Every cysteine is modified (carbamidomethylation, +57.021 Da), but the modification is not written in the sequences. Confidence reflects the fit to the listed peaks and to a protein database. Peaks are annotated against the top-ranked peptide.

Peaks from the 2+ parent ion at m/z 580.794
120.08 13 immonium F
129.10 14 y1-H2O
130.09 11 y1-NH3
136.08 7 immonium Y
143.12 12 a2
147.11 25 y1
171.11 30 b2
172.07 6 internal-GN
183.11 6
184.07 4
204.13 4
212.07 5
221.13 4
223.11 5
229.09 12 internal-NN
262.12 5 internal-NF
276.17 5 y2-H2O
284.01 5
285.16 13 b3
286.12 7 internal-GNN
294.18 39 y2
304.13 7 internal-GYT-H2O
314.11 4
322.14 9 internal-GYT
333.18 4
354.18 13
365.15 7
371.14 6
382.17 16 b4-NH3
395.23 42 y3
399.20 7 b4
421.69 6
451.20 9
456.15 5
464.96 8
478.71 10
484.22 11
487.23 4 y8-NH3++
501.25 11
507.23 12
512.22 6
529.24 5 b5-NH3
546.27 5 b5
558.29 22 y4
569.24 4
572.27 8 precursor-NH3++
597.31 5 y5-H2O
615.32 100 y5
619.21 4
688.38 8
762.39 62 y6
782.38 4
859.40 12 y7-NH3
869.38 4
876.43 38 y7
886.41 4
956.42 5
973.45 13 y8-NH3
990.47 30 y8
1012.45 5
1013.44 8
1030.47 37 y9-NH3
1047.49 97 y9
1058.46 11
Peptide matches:
1. LGNNFGYTFK, very high
Theoretical neutral mass: 1159.5662 Da | Cleavages seen: 9 of 9 | Organism: Homo sapiens

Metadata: Sample origin: Homo sapiens. The fragmentation method was HCD.